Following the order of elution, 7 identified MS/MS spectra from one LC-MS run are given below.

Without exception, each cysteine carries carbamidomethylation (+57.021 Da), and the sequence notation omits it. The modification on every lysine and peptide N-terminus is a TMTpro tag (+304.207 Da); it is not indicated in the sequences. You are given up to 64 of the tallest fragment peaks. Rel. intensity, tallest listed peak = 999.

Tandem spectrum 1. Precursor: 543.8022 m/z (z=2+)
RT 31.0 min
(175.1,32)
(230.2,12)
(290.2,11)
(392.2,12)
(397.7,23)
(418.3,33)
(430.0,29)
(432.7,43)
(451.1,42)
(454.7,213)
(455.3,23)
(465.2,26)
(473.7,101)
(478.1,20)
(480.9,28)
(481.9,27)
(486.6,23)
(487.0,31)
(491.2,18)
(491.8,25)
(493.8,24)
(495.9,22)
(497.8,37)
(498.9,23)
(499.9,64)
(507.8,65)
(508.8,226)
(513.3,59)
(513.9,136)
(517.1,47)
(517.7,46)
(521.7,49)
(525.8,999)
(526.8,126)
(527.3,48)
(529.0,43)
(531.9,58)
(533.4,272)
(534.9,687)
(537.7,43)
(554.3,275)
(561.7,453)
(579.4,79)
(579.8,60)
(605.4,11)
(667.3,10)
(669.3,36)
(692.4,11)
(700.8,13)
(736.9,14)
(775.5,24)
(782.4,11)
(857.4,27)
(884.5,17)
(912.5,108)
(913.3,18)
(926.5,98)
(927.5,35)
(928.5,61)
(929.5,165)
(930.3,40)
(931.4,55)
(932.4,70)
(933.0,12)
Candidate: LDGGQHR [very likely, 90%]
Formula: C39[13C]7H76N14[15N]2O14
Backbone bonds with an ion: 4 of 6
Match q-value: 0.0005
Species: Streptomyces formicae
Peaks accounted for:
(175.1,32) = y1
(230.2,12) = ?
(290.2,11) = ?
(392.2,12) = ?
(397.7,23) = ?
(418.3,33) = b1
(430.0,29) = ?
(432.7,43) = ?
(451.1,42) = ?
(454.7,213) = ?
(455.3,23) = ?
(465.2,26) = ?
(473.7,101) = ?
(478.1,20) = ?
(480.9,28) = ?
(481.9,27) = ?
(486.6,23) = ?
(487.0,31) = ?
(491.2,18) = ?
(491.8,25) = ?
(493.8,24) = ?
(495.9,22) = ?
(497.8,37) = ?
(498.9,23) = ?
(499.9,64) = ?
(507.8,65) = ?
(508.8,226) = ?
(513.3,59) = ?
(513.9,136) = ?
(517.1,47) = ?
(517.7,46) = ?
(521.7,49) = ?
(525.8,999) = ?
(526.8,126) = ?
(527.3,48) = ?
(529.0,43) = ?
(531.9,58) = ?
(533.4,272) = b2
(534.9,687) = parent-H2O++
(537.7,43) = ?
(554.3,275) = y5
(561.7,453) = ?
(579.4,79) = ?
(579.8,60) = ?
(605.4,11) = ?
(667.3,10) = ?
(669.3,36) = y6
(692.4,11) = ?
(700.8,13) = ?
(736.9,14) = ?
(775.5,24) = b5
(782.4,11) = ?
(857.4,27) = ?
(884.5,17) = ?
(912.5,108) = b6
(913.3,18) = b6 13C
(926.5,98) = ?
(927.5,35) = ?
(928.5,61) = ?
(929.5,165) = ?
(930.3,40) = ?
(931.4,55) = ?
(932.4,70) = ?
(933.0,12) = ?

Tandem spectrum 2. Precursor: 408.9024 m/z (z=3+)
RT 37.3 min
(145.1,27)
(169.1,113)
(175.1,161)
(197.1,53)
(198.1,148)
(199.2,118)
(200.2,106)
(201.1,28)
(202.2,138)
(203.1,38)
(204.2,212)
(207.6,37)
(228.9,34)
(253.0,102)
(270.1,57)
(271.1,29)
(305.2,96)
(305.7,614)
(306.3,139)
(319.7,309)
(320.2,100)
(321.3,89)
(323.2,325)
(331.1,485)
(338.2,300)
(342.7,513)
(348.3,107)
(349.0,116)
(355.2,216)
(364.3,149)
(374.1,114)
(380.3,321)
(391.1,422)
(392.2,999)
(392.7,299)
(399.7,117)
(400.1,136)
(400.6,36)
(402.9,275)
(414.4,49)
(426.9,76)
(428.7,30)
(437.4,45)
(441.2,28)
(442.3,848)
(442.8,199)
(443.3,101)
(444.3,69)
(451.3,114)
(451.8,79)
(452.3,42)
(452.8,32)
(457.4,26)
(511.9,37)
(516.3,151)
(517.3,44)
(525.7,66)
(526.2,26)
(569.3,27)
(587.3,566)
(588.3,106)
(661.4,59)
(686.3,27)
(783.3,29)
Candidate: HPVAFGHR [near certain, 99%]
Formula: C50[13C]7H86N16[15N]2O12
Backbone bonds with an ion: 7 of 7
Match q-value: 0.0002
Species: Streptomyces formicae
Peaks accounted for:
(145.1,27) = ?
(169.1,113) = ?
(175.1,161) = y1
(197.1,53) = ?
(198.1,148) = ?
(199.2,118) = ?
(200.2,106) = ?
(201.1,28) = ?
(202.2,138) = ?
(203.1,38) = ?
(204.2,212) = ?
(207.6,37) = ?
(228.9,34) = ?
(253.0,102) = ?
(270.1,57) = ?
(271.1,29) = ?
(305.2,96) = ?
(305.7,614) = ?
(306.3,139) = ?
(319.7,309) = b3++
(320.2,100) = ?
(321.3,89) = ?
(323.2,325) = ?
(331.1,485) = ?
(338.2,300) = ?
(342.7,513) = ?
(348.3,107) = ?
(349.0,116) = ?
(355.2,216) = b4++
(364.3,149) = ?
(374.1,114) = ?
(380.3,321) = ?
(391.1,422) = ?
(392.2,999) = y7++
(392.7,299) = ?
(399.7,117) = ?
(400.1,136) = ?
(400.6,36) = ?
(402.9,275) = ?
(414.4,49) = a1
(426.9,76) = ?
(428.7,30) = b5++
(437.4,45) = ?
(441.2,28) = ?
(442.3,848) = b1
(442.8,199) = ?
(443.3,101) = ?
(444.3,69) = ?
(451.3,114) = ?
(451.8,79) = ?
(452.3,42) = ?
(452.8,32) = ?
(457.4,26) = b6++
(511.9,37) = ?
(516.3,151) = y4
(517.3,44) = y4 13C
(525.7,66) = b7++
(526.2,26) = ?
(569.3,27) = ?
(587.3,566) = y5
(588.3,106) = y5 13C
(661.4,59) = ?
(686.3,27) = y6
(783.3,29) = y7

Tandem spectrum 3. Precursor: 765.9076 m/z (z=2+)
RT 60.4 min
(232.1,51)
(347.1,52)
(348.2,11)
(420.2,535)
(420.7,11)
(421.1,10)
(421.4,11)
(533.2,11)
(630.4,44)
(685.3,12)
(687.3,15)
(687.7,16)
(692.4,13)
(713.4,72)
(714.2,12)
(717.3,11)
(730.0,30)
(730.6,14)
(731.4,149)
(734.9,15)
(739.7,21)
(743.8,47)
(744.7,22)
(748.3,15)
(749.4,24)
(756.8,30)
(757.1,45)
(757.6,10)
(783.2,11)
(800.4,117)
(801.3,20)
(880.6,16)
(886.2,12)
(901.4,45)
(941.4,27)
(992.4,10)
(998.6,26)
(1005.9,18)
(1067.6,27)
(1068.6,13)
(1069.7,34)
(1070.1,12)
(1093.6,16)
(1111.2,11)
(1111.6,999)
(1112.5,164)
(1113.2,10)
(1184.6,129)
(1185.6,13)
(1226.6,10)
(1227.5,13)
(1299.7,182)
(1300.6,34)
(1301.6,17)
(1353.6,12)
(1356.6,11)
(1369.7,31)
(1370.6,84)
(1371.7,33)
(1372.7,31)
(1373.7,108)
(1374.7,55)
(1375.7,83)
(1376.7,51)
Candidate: DPLTPGLADDGR [near certain, 99%]
Formula: C59[13C]7H108N16[15N]2O23
Backbone bonds with an ion: 8 of 11
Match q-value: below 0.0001
Species: Streptomyces formicae
Peaks accounted for:
(232.1,51) = y2
(347.1,52) = y3
(348.2,11) = ?
(420.2,535) = b1
(420.7,11) = ?
(421.1,10) = ?
(421.4,11) = ?
(533.2,11) = y5
(630.4,44) = b3
(685.3,12) = ?
(687.3,15) = ?
(687.7,16) = ?
(692.4,13) = ?
(713.4,72) = b4-H2O
(714.2,12) = b4-H2O 13C
(717.3,11) = ?
(730.0,30) = ?
(730.6,14) = ?
(731.4,149) = b4
(734.9,15) = ?
(739.7,21) = ?
(743.8,47) = ?
(744.7,22) = ?
(748.3,15) = ?
(749.4,24) = ?
(756.8,30) = ?
(757.1,45) = parent-H2O++
(757.6,10) = ?
(783.2,11) = ?
(800.4,117) = y8
(801.3,20) = y8 13C
(880.6,16) = ?
(886.2,12) = ?
(901.4,45) = y9
(941.4,27) = ?
(992.4,10) = ?
(998.6,26) = b7
(1005.9,18) = ?
(1067.6,27) = ?
(1068.6,13) = ?
(1069.7,34) = b8
(1070.1,12) = ?
(1093.6,16) = ?
(1111.2,11) = ?
(1111.6,999) = y11
(1112.5,164) = y11 13C
(1113.2,10) = ?
(1184.6,129) = b9
(1185.6,13) = b9 13C
(1226.6,10) = ?
(1227.5,13) = ?
(1299.7,182) = b10
(1300.6,34) = b10 13C
(1301.6,17) = ?
(1353.6,12) = ?
(1356.6,11) = b11
(1369.7,31) = ?
(1370.6,84) = ?
(1371.7,33) = ?
(1372.7,31) = ?
(1373.7,108) = ?
(1374.7,55) = ?
(1375.7,83) = ?
(1376.7,51) = ?

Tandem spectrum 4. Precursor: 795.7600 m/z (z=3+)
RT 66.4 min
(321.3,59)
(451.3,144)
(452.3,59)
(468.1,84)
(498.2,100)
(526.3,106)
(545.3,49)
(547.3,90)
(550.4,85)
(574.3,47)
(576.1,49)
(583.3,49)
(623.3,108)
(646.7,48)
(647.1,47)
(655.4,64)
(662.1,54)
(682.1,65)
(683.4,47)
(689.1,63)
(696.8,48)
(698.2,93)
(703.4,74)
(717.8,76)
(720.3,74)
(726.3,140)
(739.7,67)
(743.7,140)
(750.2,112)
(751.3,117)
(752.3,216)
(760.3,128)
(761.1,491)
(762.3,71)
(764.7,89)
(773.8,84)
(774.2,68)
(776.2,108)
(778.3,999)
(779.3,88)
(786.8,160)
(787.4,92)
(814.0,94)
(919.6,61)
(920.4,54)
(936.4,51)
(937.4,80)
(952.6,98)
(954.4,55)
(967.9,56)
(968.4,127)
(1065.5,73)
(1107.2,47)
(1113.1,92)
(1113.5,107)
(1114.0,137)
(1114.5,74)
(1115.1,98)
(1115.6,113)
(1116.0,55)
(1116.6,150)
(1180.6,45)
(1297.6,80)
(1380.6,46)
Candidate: GGQPYFLTAGHCGNAVK [very likely, 90%]
Formula: C94[13C]14H167N25[15N]4O29S
Backbone bonds with an ion: 6 of 16
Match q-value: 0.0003
Species: Streptomyces formicae
Peaks accounted for:
(321.3,59) = ?
(451.3,144) = y1
(452.3,59) = y1 13C
(468.1,84) = ?
(498.2,100) = ?
(526.3,106) = ?
(545.3,49) = y7++
(547.3,90) = b3
(550.4,85) = y2
(574.3,47) = ?
(576.1,49) = ?
(583.3,49) = ?
(623.3,108) = ?
(646.7,48) = ?
(647.1,47) = ?
(655.4,64) = ?
(662.1,54) = ?
(682.1,65) = ?
(683.4,47) = ?
(689.1,63) = ?
(696.8,48) = ?
(698.2,93) = ?
(703.4,74) = ?
(717.8,76) = ?
(720.3,74) = ?
(726.3,140) = ?
(739.7,67) = ?
(743.7,140) = ?
(750.2,112) = ?
(751.3,117) = ?
(752.3,216) = ?
(760.3,128) = ?
(761.1,491) = ?
(762.3,71) = ?
(764.7,89) = ?
(773.8,84) = ?
(774.2,68) = ?
(776.2,108) = ?
(778.3,999) = ?
(779.3,88) = ?
(786.8,160) = ?
(787.4,92) = ?
(814.0,94) = ?
(919.6,61) = ?
(920.4,54) = ?
(936.4,51) = b6-H2O
(937.4,80) = b6-NH3
(952.6,98) = y6
(954.4,55) = b6
(967.9,56) = ?
(968.4,127) = b16++
(1065.5,73) = ?
(1107.2,47) = ?
(1113.1,92) = ?
(1113.5,107) = ?
(1114.0,137) = ?
(1114.5,74) = ?
(1115.1,98) = ?
(1115.6,113) = ?
(1116.0,55) = ?
(1116.6,150) = ?
(1180.6,45) = ?
(1297.6,80) = ?
(1380.6,46) = ?

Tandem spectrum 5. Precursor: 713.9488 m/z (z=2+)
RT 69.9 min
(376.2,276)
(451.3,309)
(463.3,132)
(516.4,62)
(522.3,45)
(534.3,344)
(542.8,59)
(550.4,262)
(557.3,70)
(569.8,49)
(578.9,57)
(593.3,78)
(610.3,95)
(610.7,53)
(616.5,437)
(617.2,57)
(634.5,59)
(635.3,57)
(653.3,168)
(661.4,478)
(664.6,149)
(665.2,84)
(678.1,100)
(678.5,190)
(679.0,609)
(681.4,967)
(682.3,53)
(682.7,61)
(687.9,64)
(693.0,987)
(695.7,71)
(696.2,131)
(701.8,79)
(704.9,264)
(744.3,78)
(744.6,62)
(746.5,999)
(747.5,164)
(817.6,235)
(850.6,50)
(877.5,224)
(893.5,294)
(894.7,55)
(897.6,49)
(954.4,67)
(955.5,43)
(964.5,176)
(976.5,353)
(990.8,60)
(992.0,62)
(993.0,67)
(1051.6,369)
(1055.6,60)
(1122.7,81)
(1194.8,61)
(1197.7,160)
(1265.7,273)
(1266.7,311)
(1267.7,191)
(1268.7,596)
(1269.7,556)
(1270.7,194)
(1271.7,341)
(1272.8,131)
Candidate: ASAFPVVK [near certain, 99%]
Formula: C55[13C]14H113N11[15N]4O16
Backbone bonds with an ion: 6 of 7
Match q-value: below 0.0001
Peaks accounted for:
(376.2,276) = b1
(451.3,309) = y1
(463.3,132) = b2
(516.4,62) = b3-H2O
(522.3,45) = ?
(534.3,344) = b3
(542.8,59) = ?
(550.4,262) = y2
(557.3,70) = ?
(569.8,49) = ?
(578.9,57) = ?
(593.3,78) = ?
(610.3,95) = ?
(610.7,53) = ?
(616.5,437) = ?
(617.2,57) = ?
(634.5,59) = ?
(635.3,57) = ?
(653.3,168) = ?
(661.4,478) = ?
(664.6,149) = ?
(665.2,84) = ?
(678.1,100) = ?
(678.5,190) = ?
(679.0,609) = ?
(681.4,967) = b4
(682.3,53) = b4 13C
(682.7,61) = ?
(687.9,64) = ?
(693.0,987) = ?
(695.7,71) = ?
(696.2,131) = ?
(701.8,79) = ?
(704.9,264) = parent-H2O++
(744.3,78) = ?
(744.6,62) = ?
(746.5,999) = y4
(747.5,164) = y4 13C
(817.6,235) = ?
(850.6,50) = ?
(877.5,224) = b6
(893.5,294) = y5
(894.7,55) = y5 13C
(897.6,49) = ?
(954.4,67) = ?
(955.5,43) = ?
(964.5,176) = y6
(976.5,353) = b7
(990.8,60) = ?
(992.0,62) = ?
(993.0,67) = ?
(1051.6,369) = y7
(1055.6,60) = ?
(1122.7,81) = ?
(1194.8,61) = ?
(1197.7,160) = ?
(1265.7,273) = ?
(1266.7,311) = ?
(1267.7,191) = ?
(1268.7,596) = ?
(1269.7,556) = ?
(1270.7,194) = ?
(1271.7,341) = ?
(1272.8,131) = ?

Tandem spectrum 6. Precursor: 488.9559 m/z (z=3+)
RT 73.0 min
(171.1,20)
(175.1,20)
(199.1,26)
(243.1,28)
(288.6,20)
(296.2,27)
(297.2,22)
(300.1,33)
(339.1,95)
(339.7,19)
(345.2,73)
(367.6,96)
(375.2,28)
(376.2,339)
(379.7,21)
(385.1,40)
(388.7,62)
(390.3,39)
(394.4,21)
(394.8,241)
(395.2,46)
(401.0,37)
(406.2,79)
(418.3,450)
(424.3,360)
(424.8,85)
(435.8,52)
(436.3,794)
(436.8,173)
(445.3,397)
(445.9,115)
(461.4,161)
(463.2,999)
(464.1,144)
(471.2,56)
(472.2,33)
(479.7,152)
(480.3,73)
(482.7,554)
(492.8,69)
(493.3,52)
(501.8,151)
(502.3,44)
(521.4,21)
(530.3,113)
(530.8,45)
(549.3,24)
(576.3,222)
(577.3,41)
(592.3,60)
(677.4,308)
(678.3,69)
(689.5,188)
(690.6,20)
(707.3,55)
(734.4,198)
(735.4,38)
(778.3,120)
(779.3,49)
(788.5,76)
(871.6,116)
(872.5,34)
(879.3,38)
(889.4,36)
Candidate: TVALVTLGCAR [near certain, 99%]
Formula: C57[13C]7H114N16[15N]2O18S
Backbone bonds with an ion: 4 of 10
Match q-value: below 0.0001
Species: Streptomyces formicae
Peaks accounted for:
(171.1,20) = ?
(175.1,20) = y1
(199.1,26) = ?
(243.1,28) = ?
(288.6,20) = ?
(296.2,27) = ?
(297.2,22) = ?
(300.1,33) = ?
(339.1,95) = y6++
(339.7,19) = ?
(345.2,73) = ?
(367.6,96) = ?
(375.2,28) = ?
(376.2,339) = ?
(379.7,21) = ?
(385.1,40) = ?
(388.7,62) = y7++
(390.3,39) = ?
(394.4,21) = ?
(394.8,241) = b5++
(395.2,46) = ?
(401.0,37) = ?
(406.2,79) = ?
(418.3,450) = ?
(424.3,360) = ?
(424.8,85) = ?
(435.8,52) = ?
(436.3,794) = b6-H2O++ or y8-H2O++
(436.8,173) = ?
(445.3,397) = y8++ or b6++
(445.9,115) = ?
(461.4,161) = ?
(463.2,999) = y4
(464.1,144) = y4 13C
(471.2,56) = ?
(472.2,33) = ?
(479.7,152) = ?
(480.3,73) = ?
(482.7,554) = ?
(492.8,69) = ?
(493.3,52) = ?
(501.8,151) = b7++
(502.3,44) = ?
(521.4,21) = ?
(530.3,113) = y10++ or b8++
(530.8,45) = ?
(549.3,24) = ?
(576.3,222) = y5 or b3
(577.3,41) = ?
(592.3,60) = ?
(677.4,308) = y6
(678.3,69) = y6 13C
(689.5,188) = b4
(690.6,20) = b4 13C
(707.3,55) = ?
(734.4,198) = ?
(735.4,38) = ?
(778.3,120) = ?
(779.3,49) = ?
(788.5,76) = b5
(871.6,116) = b6-H2O or y8-H2O
(872.5,34) = ?
(879.3,38) = ?
(889.4,36) = ?

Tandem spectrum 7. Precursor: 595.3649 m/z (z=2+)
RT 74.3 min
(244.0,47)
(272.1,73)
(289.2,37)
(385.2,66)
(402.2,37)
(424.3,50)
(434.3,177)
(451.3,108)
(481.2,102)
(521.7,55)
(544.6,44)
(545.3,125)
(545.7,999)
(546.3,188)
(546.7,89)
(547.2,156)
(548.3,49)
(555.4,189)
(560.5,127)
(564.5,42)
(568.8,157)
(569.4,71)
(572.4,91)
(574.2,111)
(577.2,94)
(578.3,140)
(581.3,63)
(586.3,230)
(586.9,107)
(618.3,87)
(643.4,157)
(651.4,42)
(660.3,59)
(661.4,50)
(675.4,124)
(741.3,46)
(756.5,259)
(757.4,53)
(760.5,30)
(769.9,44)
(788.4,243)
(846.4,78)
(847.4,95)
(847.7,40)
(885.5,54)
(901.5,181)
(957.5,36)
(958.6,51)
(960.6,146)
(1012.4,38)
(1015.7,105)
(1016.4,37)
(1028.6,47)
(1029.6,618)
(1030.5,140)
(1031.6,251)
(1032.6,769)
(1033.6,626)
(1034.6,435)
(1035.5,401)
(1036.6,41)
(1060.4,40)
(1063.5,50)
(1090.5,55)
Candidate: EIAGLLGGR [near certain, 99%]
Formula: C46[13C]7H93N13[15N]2O15
Backbone bonds with an ion: 8 of 8
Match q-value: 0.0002
Species: Streptomyces formicae
Peaks accounted for:
(244.0,47) = ?
(272.1,73) = y3-NH3
(289.2,37) = y3
(385.2,66) = y4-NH3
(402.2,37) = y4
(424.3,50) = ?
(434.3,177) = b1
(451.3,108) = ?
(481.2,102) = ?
(521.7,55) = ?
(544.6,44) = ?
(545.3,125) = ?
(545.7,999) = ?
(546.3,188) = ?
(546.7,89) = ?
(547.2,156) = ?
(548.3,49) = ?
(555.4,189) = y6-NH3
(560.5,127) = ?
(564.5,42) = ?
(568.8,157) = ?
(569.4,71) = ?
(572.4,91) = y6
(574.2,111) = ?
(577.2,94) = ?
(578.3,140) = ?
(581.3,63) = ?
(586.3,230) = parent-H2O++
(586.9,107) = ?
(618.3,87) = b3
(643.4,157) = y7
(651.4,42) = ?
(660.3,59) = ?
(661.4,50) = ?
(675.4,124) = b4
(741.3,46) = ?
(756.5,259) = y8
(757.4,53) = y8 13C
(760.5,30) = a5
(769.9,44) = ?
(788.4,243) = b5
(846.4,78) = ?
(847.4,95) = ?
(847.7,40) = ?
(885.5,54) = ?
(901.5,181) = b6
(957.5,36) = ?
(958.6,51) = b7
(960.6,146) = ?
(1012.4,38) = ?
(1015.7,105) = b8
(1016.4,37) = ?
(1028.6,47) = ?
(1029.6,618) = ?
(1030.5,140) = ?
(1031.6,251) = ?
(1032.6,769) = ?
(1033.6,626) = ?
(1034.6,435) = ?
(1035.5,401) = ?
(1036.6,41) = ?
(1060.4,40) = ?
(1063.5,50) = ?
(1090.5,55) = ?

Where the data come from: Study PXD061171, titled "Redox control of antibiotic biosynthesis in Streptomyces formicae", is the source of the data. The material is from Streptomyces formicae. Experimental condition: material: whole-cell biomass; medium: SFM agar; time: 5 days growth. Digestion was done with trypsin. Note that the data were acquired on Orbitrap Eclipse with CID fragmentation. Fragments were measured at unit resolution, so match them within 0.5 m/z.